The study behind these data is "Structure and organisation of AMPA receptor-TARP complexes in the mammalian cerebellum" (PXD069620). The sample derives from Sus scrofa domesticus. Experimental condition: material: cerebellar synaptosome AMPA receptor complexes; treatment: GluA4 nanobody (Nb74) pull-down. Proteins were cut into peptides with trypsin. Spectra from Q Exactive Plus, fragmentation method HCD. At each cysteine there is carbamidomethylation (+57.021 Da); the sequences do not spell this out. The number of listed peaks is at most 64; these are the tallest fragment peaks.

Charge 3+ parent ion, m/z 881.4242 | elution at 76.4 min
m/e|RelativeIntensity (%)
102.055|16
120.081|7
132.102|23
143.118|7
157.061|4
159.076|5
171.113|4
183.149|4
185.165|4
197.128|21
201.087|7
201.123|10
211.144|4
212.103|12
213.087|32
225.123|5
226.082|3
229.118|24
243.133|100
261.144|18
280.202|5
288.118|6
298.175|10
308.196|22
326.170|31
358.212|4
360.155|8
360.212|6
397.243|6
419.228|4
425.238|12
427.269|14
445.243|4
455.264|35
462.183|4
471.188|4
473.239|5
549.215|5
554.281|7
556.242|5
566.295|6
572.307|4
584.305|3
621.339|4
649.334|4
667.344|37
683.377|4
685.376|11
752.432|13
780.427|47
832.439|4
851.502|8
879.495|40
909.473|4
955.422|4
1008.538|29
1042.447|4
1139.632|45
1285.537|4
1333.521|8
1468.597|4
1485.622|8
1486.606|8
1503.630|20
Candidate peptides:
  GLPNGGGGGGSGSSSSSAEPPLFPDIVEL (probable, 90%)
Modifications: none | Monoisotopic mass: 2641.2508 Da | Intensity explained: 55% | Neutral mass: 2641.251 Da | Termini: one end was not made by the enzyme
Annotation:
132.102  y1
261.144  y2
360.212  y3
685.376  y6
832.439  y7
1139.632  y10
171.113  b2
955.422  b13
1042.447  b14
1503.630  b19
243.133  y2-H2O
1285.537  b17-H2O
1485.622  b19-H2O
1486.606  b19-NH3
143.118  a2
288.118  int SAE
308.196  int PPL
326.170  int PDI
358.212  int PLF
360.155  int FPD
425.238  int PDIV
455.264  int PPLF
473.239  int LFPD
554.281  int PDIVE
667.344  int PPLFPD
683.377  int PLFPDI
102.055  imm E
120.081  imm F